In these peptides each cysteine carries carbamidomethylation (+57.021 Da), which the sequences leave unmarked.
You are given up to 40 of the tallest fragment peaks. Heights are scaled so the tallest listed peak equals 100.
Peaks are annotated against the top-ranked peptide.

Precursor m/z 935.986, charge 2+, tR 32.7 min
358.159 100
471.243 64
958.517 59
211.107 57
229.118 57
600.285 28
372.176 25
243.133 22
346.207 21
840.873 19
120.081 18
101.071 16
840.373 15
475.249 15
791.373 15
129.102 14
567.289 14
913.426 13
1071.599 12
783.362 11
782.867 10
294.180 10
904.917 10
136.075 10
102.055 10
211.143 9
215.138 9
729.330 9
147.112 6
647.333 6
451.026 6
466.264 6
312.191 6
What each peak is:
m/z 102.055: a1
m/z 129.102: y1-H2O
m/z 147.112: y1
m/z 211.107: b2-H2O
m/z 211.143: internal-LP
m/z 215.138: internal-LT
m/z 229.118: b2
m/z 243.133: internal-EL
m/z 294.180: internal-PLT-H2O
m/z 312.191: internal-PLT
m/z 346.207: y4
m/z 358.159: b3
m/z 372.176: internal-ELE
m/z 471.243: b4
m/z 475.249: y5
m/z 600.285: b5
m/z 647.333: y7
m/z 729.330: b6
m/z 958.517: y10
m/z 1071.599: y11
Interpretation: [Acetyl]-SVELEEALPLTTAEGAAK
Estimated probability: 99%
Matched intensity: 77%; Bonds covered: 11 of 17; Protein: H1.10 linker histone (H1-10, A0A9L0RBP9); Protein positions: 202-219; Protein's organism: Equus caballus; Neutral mass: 1869.957 Da; Order not fixed by the main ion series: S1-V2, P9-T11, T12-A13, G15-A17

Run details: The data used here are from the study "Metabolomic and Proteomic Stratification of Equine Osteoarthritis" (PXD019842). The sample originates from Equus caballus. Sample conditions: material: synovial fluid; extract: ProteoMiner depleted. Proteins were proteolysed with trypsin. The spectra were recorded on Q Exactive.